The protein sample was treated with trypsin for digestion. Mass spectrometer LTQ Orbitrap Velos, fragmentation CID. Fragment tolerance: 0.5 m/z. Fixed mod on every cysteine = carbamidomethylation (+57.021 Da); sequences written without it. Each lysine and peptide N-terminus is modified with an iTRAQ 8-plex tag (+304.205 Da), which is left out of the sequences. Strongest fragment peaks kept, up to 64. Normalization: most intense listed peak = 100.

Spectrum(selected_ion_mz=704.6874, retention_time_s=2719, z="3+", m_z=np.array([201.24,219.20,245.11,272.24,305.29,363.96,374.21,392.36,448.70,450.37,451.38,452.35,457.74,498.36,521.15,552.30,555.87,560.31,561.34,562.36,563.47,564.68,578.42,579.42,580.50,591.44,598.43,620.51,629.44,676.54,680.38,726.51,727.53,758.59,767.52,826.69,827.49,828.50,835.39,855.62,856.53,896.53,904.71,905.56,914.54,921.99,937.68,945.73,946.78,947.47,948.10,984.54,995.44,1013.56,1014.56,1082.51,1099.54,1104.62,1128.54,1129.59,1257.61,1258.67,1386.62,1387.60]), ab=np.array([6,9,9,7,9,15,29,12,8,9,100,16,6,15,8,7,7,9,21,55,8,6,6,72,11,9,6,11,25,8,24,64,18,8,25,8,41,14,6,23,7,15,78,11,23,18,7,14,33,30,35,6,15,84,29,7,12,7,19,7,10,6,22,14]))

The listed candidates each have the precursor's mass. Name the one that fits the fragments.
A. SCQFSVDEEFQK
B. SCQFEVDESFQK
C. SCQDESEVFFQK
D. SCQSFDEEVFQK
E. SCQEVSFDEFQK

A, which is SCQFSVDEEFQK. b and y ion matches: 16 for A, 10 for B, 8 for C, 10 for D and 11 for E.

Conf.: 99%
Assignments:
  451.38 y1
  579.42 y2
  726.51 y3
  363.96 y3^2+
  855.62 y4
  984.54 y5
  1099.54 y6
  392.36 b1
  552.30 b2
  680.38 b3
  827.49 b4
  914.54 b5
  457.74 b5^2+
  1013.56 b6
  1128.54 b7
  1257.61 b8
  629.44 b8^2+
  1386.62 b9
  767.52 b10^2+
  561.34 y2-18
  562.36 y2-17
  1082.51 y6-17
  896.53 b5-18
  498.36 b6-18^2+
  555.87 b7-18^2+
  620.51 b8-18^2+
  758.59 b10-18^2+
  452.35 y1 isotope
  563.47 y2-17 isotope
  580.50 y2 isotope
  727.53 y3 isotope
  828.50 b4 isotope
  856.53 y4 isotope
  1014.56 b6 isotope
  1129.59 b7 isotope
  1258.67 b8 isotope
  1387.60 b9 isotope